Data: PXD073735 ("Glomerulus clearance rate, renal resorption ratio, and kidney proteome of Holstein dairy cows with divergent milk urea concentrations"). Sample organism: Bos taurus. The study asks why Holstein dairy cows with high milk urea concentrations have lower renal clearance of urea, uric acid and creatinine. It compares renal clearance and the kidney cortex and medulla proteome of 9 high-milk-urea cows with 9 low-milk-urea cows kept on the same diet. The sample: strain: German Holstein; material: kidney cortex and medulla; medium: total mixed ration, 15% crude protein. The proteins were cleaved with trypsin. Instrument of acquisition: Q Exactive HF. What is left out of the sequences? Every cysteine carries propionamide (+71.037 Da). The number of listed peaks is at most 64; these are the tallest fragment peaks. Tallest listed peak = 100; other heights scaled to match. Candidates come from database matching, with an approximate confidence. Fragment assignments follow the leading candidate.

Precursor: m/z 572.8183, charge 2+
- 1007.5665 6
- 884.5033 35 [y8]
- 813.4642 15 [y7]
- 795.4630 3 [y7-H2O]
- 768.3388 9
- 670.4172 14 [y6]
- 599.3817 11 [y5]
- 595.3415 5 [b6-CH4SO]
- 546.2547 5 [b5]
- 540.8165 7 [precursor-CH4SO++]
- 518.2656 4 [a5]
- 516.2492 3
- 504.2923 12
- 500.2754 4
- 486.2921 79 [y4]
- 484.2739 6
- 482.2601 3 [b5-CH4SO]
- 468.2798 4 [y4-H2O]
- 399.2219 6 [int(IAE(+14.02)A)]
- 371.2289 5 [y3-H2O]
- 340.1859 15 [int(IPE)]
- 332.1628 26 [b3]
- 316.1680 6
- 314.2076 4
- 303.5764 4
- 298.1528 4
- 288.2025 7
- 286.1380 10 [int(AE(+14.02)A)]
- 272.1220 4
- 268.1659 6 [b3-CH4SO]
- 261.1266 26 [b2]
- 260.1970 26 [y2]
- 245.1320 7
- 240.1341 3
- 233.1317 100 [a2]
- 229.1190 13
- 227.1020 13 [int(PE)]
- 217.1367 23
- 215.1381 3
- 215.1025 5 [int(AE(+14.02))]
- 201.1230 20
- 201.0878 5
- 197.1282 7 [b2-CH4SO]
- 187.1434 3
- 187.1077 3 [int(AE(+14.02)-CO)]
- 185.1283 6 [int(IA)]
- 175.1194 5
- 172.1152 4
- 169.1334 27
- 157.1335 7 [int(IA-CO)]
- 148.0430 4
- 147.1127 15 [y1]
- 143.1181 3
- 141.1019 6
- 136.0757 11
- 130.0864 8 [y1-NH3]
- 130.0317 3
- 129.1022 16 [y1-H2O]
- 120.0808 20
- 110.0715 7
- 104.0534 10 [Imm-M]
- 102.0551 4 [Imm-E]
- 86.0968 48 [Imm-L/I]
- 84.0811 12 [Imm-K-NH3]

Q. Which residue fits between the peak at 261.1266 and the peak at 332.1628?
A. Measured gap 71.0362 versus residue mass 71.0371: a match to alanine (A).

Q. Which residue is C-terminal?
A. Lysine, K.

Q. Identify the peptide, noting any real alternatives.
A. M(+15.99)IAE(+14.02)AIPELK - 90%

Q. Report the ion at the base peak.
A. Ion a2 is the peak at m/z 233.1317: the first 2 residues (MI), charge 1+, minus CO.

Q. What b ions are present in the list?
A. b2, b3 and b5.

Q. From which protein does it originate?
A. Malate dehydrogenase, mitochondrial (MDH2, Q32LG3), residues 315 to 324.